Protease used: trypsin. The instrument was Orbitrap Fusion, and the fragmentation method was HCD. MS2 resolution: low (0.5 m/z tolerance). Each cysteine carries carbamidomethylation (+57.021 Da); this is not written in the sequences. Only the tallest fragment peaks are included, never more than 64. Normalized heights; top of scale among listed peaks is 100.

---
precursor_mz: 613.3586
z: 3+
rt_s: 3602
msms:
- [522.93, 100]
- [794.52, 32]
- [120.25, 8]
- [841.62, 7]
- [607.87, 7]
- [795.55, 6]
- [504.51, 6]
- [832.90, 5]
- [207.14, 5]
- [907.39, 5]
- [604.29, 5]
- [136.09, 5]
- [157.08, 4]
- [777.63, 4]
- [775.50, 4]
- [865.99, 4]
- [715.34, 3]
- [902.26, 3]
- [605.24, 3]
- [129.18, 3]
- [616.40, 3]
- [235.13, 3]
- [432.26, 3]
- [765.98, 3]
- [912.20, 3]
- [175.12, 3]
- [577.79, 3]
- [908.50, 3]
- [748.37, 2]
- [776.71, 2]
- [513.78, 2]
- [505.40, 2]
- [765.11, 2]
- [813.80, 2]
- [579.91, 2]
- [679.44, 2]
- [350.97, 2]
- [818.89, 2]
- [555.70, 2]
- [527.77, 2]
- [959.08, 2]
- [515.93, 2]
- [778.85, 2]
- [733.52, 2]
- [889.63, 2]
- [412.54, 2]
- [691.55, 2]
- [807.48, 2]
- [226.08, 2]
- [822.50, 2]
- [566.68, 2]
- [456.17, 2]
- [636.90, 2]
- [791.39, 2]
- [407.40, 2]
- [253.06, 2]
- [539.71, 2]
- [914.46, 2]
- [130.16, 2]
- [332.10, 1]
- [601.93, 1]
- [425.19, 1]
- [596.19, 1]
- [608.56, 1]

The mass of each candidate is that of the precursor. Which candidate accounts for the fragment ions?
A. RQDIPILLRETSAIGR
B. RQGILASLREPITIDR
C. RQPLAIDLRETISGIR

C
Match counts for b and y ions: 8 for A, 6 for B and 13 for C.

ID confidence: confident, 99%
Labelled peaks: 129.18 a1, 157.08 y1-H2O, 175.12 y1, 432.26 y4, 522.93 y9 2+, 775.50 y7, 794.52 b7, 795.55 b7 M+1, 841.62 y15 2+, 907.39 b8, 908.50 b8 M+1